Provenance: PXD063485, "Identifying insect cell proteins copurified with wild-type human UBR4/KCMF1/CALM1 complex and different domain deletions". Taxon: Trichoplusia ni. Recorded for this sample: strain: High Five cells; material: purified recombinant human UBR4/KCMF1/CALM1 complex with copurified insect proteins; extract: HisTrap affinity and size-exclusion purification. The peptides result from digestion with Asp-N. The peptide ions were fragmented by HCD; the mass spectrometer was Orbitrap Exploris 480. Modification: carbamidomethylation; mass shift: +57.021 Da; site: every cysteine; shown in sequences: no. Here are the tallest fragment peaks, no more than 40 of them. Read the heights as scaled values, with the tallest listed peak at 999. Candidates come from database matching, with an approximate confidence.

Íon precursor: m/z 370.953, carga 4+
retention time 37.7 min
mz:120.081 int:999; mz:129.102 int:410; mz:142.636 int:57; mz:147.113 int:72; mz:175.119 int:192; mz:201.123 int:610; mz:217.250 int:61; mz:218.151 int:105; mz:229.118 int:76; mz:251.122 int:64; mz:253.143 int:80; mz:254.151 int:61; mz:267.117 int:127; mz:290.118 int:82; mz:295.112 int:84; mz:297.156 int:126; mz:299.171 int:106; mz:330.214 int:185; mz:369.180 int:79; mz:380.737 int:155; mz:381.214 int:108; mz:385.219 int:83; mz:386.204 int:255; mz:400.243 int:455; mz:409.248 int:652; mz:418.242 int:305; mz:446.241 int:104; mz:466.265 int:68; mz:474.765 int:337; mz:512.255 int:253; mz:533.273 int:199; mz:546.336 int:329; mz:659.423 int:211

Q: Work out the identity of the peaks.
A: 175.119 y1+ | 418.242 y3+ | 546.336 y4+ | 659.423 y5+ | 330.214 y5++ | 380.737 y6++ | 409.248 y7++ | 474.765 y8++ | 386.204 b4+ | 533.273 b5+ | 400.243 y7-H2O++ | 297.156 b3-H2O+ | 369.180 b4-NH3+ | 290.118 int(MGT) | 120.081 immonium F

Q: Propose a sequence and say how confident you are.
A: DKAAFMGTLKKDR - very strong, 99%

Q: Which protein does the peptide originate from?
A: 60S ribosomal protein L3 (LOC113506956, A0A7E5WYP5), residues 384 to 396.

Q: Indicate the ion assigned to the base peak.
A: m/z 120.081 is immonium F: the immonium ion of phenylalanine.